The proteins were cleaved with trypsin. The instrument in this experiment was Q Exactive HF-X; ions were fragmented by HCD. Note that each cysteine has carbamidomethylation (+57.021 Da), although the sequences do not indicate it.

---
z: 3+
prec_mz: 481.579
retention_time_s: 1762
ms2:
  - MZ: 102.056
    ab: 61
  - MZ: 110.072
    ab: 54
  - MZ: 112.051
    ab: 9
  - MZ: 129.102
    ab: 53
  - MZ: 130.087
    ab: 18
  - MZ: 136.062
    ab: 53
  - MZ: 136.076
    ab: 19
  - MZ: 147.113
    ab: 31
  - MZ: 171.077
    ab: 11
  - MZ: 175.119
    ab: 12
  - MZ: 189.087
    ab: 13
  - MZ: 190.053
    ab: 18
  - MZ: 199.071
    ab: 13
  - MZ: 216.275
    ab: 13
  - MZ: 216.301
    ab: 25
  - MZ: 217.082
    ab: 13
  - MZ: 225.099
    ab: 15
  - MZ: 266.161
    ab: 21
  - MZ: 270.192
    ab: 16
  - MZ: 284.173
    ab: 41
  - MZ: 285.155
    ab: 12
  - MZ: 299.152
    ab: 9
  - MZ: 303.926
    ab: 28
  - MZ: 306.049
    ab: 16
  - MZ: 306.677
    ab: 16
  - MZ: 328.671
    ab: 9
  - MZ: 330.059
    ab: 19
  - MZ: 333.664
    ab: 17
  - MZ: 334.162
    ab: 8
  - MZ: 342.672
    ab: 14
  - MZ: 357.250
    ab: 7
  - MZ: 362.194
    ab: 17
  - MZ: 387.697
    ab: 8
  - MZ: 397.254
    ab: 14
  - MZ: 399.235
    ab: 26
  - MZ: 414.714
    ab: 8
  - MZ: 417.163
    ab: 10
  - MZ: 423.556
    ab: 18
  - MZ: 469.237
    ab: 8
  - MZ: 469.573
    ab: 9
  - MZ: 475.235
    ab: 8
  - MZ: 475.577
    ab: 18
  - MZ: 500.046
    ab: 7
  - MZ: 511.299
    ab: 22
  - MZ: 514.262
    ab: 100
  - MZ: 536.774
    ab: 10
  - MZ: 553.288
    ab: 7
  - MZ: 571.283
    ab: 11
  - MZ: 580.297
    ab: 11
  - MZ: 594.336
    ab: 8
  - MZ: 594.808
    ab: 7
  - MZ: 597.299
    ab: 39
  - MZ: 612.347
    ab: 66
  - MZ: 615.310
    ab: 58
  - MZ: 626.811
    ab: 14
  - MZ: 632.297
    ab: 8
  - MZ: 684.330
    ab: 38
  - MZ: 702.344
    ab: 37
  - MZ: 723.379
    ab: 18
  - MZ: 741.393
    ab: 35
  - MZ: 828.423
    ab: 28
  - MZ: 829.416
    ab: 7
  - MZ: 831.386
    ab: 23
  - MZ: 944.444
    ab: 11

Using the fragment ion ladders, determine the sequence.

Converting the precursor at m/z 481.579 (3+) to neutral mass gives 1441.715 Da.

Beginning at water plus a proton (19.018), read the y ions from the C-terminus:
y1 147.113: +128.095 = K
y2 284.173: +137.060 = H
y3 397.254: +113.081 = L/I
y4 511.299: +114.045 = N
y5 612.347: +101.048 = T
y6 741.393: +129.046 = E
y7 828.423: +87.030 = S
Interval from the last y ion to the full peptide (MH+): 614.30 = a gap, not read here

b series, reading in from the N-terminus, initial value a proton (1.007):
b2 270.192: +269.185 = a gap that could be L/I + R
b3 399.235: +129.043 = E
b4 514.262: +115.027 = D
b5 615.310: +101.048 = T
b6 702.344: +87.034 = S
b7 831.386: +129.042 = E

From these steps alone: [269.185]EDTSETNLHK. L is written for L/I.

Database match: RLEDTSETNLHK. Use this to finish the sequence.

RL accounts for the 269.185 gap (calc. 269.185).
Its calculated mass is 1441.716 Da, and the precursor gives 1441.715.

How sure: confident, 99%
Explained peaks: immonium E 102.056; immonium H 110.072; y1-H2O 129.102; y1-NH3 130.087; y1 147.113; TS-H2O internal 171.077; TS internal 189.087; DT-H2O internal 199.071; DT internal 217.082; y2-H2O 266.161; b2 270.192; y2 284.173; b5-H2O++ 299.152; y5++ 306.677; b6-H2O++ 342.672; y6-H2O++ 362.194; y3 397.254; b3 399.235; y7++ 414.714; prec-H2O+++ 475.577; y4 511.299; b4 514.262; b10-H2O++ 571.283; y5-H2O 594.336; b5-H2O 597.299; y5 612.347; b5 615.310; b6-H2O 684.330; b6 702.344; y6-H2O 723.379; y6 741.393; y7 828.423; b7 831.386